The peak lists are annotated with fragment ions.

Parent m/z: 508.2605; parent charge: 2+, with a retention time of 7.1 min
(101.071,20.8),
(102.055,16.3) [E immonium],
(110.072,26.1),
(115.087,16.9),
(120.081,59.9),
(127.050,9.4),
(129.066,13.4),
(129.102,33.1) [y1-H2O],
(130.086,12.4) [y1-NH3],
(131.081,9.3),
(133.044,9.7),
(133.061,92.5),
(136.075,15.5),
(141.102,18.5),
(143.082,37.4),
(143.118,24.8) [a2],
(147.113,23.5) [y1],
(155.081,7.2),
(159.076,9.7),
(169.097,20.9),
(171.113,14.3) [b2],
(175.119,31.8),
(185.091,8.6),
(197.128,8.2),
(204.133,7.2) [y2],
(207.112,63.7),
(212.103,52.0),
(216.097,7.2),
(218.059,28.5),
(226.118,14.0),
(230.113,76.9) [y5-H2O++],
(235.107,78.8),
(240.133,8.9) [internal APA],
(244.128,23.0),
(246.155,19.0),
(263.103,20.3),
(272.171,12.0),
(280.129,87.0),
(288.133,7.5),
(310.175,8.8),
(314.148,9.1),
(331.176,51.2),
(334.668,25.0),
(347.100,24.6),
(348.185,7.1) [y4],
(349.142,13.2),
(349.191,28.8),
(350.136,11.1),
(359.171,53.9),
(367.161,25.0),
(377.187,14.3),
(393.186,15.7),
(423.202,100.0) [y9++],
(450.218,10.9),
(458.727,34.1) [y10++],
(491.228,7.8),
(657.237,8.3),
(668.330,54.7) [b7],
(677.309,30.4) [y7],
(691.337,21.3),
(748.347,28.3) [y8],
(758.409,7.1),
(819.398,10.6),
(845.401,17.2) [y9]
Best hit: VAPAAEEGSGK
Probability: 90%
Formula: C42H70N12O17
Monoisotopic mass: 1014.4982 Da
Precursor mass error: +8.1 ppm
Backbone bonds with an ion: 7 of 10
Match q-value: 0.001

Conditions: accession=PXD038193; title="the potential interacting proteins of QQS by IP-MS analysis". The sample comes from Arabidopsis thaliana. Recorded for this sample: material: anthers; time: flower stage 12-15; genotype: wild type; extract: anti-FLAG immunoprecipitation. Digestion protease: trypsin. Precursors were fragmented using HCD; instrument: LTQ.